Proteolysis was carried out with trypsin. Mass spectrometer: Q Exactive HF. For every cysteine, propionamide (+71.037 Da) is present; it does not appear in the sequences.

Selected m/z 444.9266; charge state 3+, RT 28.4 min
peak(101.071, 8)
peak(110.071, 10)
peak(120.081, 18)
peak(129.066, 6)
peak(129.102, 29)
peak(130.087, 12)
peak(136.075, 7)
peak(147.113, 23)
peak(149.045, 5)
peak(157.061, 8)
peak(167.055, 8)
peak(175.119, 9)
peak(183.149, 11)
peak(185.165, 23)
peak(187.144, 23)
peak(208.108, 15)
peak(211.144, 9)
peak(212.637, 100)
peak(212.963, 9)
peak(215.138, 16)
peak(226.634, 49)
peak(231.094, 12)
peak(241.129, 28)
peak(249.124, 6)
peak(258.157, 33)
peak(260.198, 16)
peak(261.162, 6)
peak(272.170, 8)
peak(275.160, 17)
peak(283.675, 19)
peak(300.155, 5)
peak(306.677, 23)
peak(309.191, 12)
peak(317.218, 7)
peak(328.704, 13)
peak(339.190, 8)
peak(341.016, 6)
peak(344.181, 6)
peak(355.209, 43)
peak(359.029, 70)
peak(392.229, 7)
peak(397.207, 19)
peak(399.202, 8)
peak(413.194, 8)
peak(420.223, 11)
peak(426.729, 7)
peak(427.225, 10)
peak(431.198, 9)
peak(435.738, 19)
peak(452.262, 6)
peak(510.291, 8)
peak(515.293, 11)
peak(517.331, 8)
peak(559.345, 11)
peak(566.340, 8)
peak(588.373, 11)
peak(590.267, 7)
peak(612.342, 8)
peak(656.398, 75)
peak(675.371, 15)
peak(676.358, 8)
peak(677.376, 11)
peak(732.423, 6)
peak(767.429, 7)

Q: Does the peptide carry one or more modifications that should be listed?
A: The answer is no.

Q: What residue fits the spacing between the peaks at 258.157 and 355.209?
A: The step is 97.052; proline (P) has residue mass 97.053 and matches it.

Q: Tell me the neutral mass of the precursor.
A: By the relation M = (m/z − 1.00728) × 3, M is 1331.758 Da.

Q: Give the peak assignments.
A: y6 at 656.40, b4^2 at 226.63, b3 at 355.21, b2 at 258.16, y1-H2O at 129.10, b2-NH3 at 241.13, y1 at 147.11, PLGE internal at 397.21, b5^2 at 275.16, y2 at 260.20, y6^2 at 328.70, y1-NH3 at 130.09, PPPQ internal at 420.22, b6 at 677.38, y5 at 559.35, imm Q at 101.07, PLGEL internal at 510.29, b6^2 at 339.19, y7-NH3 at 767.43, b4 at 452.26, LGE internal at 300.16

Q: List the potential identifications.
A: TRPPPQPLGELK
Assignment confidence: 99%